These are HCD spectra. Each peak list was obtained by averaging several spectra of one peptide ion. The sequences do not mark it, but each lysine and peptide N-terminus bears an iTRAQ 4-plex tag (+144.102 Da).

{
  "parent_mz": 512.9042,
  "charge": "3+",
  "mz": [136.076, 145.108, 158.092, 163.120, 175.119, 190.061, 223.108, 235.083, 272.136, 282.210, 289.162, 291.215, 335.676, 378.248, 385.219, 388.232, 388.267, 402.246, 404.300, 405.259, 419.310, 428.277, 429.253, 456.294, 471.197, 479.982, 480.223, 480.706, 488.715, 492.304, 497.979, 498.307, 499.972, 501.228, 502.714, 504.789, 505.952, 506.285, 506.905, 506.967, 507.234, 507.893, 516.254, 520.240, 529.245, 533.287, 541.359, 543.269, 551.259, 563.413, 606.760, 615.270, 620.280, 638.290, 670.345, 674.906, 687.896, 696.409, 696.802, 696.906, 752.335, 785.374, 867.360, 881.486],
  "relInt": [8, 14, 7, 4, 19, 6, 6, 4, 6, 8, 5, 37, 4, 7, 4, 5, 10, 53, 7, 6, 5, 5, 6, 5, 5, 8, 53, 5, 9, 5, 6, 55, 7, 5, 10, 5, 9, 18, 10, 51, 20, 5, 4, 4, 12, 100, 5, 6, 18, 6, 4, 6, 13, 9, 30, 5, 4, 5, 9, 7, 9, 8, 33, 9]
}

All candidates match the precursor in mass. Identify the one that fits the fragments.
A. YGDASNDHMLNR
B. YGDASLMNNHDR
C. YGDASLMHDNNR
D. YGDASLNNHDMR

A, peptide YGDASNDHMLNR. Matched b and y ions: 15 for A, 6 for B, 7 for C and 6 for D.

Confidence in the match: 99%
Assignments: 136.076 is imm(Y), 145.108 is intact tag, 158.092 is y1-NH3, 175.119 is y1, 272.136 is y2-NH3, 289.162 is y2, 335.676 is y5(2+), 385.219 is y3-NH3, 402.246 is y3, 480.223 is b3, 502.714 is b8(2+), 506.905 is precursor-H2O(3+), 507.234 is precursor-NH3(3+), 520.240 is y9-H2O(2+), 529.245 is y9(2+), 533.287 is y4, 551.259 is b4, 606.760 is y11-NH3(2+), 615.270 is y11(2+), 620.280 is b5-H2O, 638.290 is b5, 670.345 is y5, 752.335 is b6, 785.374 is y6, 867.360 is b7